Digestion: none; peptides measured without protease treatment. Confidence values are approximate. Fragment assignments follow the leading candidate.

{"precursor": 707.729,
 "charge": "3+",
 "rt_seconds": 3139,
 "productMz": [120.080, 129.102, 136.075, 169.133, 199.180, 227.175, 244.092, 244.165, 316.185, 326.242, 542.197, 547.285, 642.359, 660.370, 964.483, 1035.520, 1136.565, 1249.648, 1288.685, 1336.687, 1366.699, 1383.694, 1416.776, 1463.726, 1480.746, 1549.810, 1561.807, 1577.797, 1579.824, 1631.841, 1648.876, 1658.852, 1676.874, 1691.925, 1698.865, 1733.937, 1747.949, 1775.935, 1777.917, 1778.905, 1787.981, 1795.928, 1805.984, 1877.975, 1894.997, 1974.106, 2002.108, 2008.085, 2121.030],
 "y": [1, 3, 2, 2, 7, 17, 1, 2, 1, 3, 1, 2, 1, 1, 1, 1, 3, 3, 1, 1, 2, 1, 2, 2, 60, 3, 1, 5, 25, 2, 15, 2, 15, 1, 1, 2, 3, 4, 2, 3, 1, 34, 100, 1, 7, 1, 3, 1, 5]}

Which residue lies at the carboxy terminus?
That is threonine (T).

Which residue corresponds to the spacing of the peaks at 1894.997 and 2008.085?
Taking the difference yields 113.088, in agreement with leucine or isoleucine (L/I), residue mass 113.084.

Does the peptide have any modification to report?
None to report.

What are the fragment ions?
136.075 imm Y, 199.180 a2, 227.175 b2, 316.185 y3, 326.242 b3, 547.285 int. PGTYK, 660.370 int. PGTYKI, 964.483 y9, 1035.520 y10, 1136.565 y11, 1249.648 y12, 1698.865 y16, 1777.917 y17-H2O, 1778.905 y17-NH3, 1787.981 b17-H2O, 1795.928 y17, 1805.984 b17, 1877.975 y18-NH3, 1894.997 y18, 1974.106 a19, 2002.108 b19, 2008.085 y19

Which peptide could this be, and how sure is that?
LLVPGTYKITASARGYNPVT
Match probability: 0.99